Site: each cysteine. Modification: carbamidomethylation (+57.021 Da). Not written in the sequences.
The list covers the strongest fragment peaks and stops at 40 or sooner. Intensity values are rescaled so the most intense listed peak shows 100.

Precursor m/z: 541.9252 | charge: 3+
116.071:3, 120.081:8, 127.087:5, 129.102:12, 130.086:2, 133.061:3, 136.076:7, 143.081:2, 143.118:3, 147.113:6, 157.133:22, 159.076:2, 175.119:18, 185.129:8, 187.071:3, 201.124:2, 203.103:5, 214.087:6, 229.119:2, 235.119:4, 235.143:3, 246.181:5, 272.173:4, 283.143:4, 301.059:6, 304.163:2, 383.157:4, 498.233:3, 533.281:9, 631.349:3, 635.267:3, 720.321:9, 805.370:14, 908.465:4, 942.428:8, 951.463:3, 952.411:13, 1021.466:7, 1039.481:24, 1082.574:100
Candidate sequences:
1. ALADVDPHGLSDEER	high, 99%
Chemical formula: C67H106N20O27 | Theoretical neutral mass: 1622.7536 Da | Order not shown by the fragments: A1-L2, A3-D6, G9-L10, S11-E13
Identified fragments: 175.119 [y(1) +R], 304.163 [y(2) +E], 635.267 [y(5) +SDE], 805.370 [y(7) +GL], 942.428 [y(8) +H], 1039.481 [y(9) +P], 720.321 [y(13)++], 185.129 [b(2) +AL], 1021.466 [y(9)-H2O], 157.133 [a(2)]

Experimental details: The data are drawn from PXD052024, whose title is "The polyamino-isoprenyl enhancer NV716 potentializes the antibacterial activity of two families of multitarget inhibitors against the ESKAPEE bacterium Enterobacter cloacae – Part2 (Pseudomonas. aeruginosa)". Species sampled: Pseudomonas aeruginosa BWHPSA046. Sample conditions: strain: PAO1; material: total cell lysate; extract: streptavidin enrichment of desthiobiotin-clicked proteins. Digestion protease: trypsin. Mass spectrometer used: Q Exactive Plus. These are deconvoluted peaks, so an ion of higher charge, the precursor included, can appear at its 1+ m/z.